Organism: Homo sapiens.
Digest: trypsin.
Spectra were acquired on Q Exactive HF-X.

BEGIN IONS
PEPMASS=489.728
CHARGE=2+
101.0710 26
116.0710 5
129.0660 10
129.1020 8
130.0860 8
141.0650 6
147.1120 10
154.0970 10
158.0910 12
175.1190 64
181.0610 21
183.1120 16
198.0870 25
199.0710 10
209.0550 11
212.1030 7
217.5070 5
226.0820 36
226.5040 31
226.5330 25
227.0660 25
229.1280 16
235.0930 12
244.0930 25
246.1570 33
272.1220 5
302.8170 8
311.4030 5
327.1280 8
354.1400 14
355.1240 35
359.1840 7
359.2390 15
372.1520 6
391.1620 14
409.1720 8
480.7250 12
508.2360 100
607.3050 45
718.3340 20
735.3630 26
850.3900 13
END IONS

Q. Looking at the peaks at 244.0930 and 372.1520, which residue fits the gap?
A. That is a gap of 128.0590, so it matches glutamine (Q) (residue mass 128.0586).

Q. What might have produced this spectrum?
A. {"QDQVC[+45.9877]IAR": "high"}

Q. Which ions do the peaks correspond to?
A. [(101.0710, "a1"), (158.0910, "y1-17"), (175.1190, "y1"), (226.0820, "b2-18"), (227.0660, "b2-17"), (229.1280, "y2-17"), (244.0930, "b2"), (246.1570, "y2"), (354.1400, "b3-18"), (355.1240, "b3-17"), (359.2390, "y3"), (372.1520, "b3"), (480.7250, "precursor-18(2+)"), (508.2360, "y4"), (607.3050, "y5"), (718.3340, "y6-17"), (735.3630, "y6"), (850.3900, "y7")]

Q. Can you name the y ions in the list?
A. y1, y2, y3, y4, y5, y6 and y7.

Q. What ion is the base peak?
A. Ion: y4. m/z: 508.2360. Corresponds to the last 4 residues (CIAR), charge 1+.

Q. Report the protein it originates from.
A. Eukaryotic peptide chain release factor GTP-binding subunit ERF3B (GSPT2, Q8IYD1), residues 578 to 585 (other genes whose proteins hold it: 1).